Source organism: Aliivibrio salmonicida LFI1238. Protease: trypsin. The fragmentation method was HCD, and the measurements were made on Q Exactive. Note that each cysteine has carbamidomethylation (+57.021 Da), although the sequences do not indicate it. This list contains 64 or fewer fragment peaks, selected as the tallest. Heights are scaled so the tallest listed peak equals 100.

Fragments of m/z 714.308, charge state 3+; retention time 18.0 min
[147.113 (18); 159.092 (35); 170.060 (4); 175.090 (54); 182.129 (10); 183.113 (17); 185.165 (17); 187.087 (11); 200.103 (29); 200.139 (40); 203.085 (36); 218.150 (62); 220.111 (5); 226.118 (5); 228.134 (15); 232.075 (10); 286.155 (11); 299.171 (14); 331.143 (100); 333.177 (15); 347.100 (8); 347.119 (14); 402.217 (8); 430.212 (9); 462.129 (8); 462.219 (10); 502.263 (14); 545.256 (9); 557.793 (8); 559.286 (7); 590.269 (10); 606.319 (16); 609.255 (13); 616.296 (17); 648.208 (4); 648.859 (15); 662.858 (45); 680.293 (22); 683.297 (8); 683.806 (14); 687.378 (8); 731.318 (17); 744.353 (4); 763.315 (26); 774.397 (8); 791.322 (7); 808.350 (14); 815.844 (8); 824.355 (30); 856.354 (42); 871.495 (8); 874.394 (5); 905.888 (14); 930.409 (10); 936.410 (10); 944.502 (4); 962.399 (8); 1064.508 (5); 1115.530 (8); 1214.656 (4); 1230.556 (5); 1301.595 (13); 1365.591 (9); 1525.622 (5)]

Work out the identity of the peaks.
y1 = 147.113, immonium W = 159.092, a2 = 175.090, internal AQ = 200.103, y2-H2O = 200.139, b2 = 203.085, y2 = 218.150, internal QV = 228.134, internal CA = 232.075, internal VW = 286.155, internal AQV = 299.171, b3 = 331.143, y3 = 333.177, internal CAD = 347.100, internal WC = 347.119, a4 = 402.217, b4 = 430.212, internal CADD = 462.129, y4 = 462.219, y5-CH4SO = 545.256, y10++ = 590.269, y5 = 609.255, b5 = 616.296, y6 = 680.293, y12++ = 683.297, b12++ = 731.318, y7-CH4SO = 744.353, y13++ = 763.315, y7-NH3 = 791.322, y7 = 808.350, y14-CH4SO++ = 824.355, y14++ = 856.354, y15++ = 905.888, y8 = 936.410, y9 = 1064.508, y10-CH4SO = 1115.530, y11-CH4SO = 1230.556, y12-CH4SO = 1301.595, y12 = 1365.591, y13 = 1525.622

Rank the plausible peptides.
MAQVWCADDKQQAM(+15.99)EDAK (99%)

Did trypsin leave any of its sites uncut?
n = 1; after K10.

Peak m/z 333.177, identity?
mz=333.177; ion=y3; description=the last 3 residues (DAK), charge 1+

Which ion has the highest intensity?
What appears at m/z 331.143 is b3, namely the first 3 residues (MAQ), charge 1+.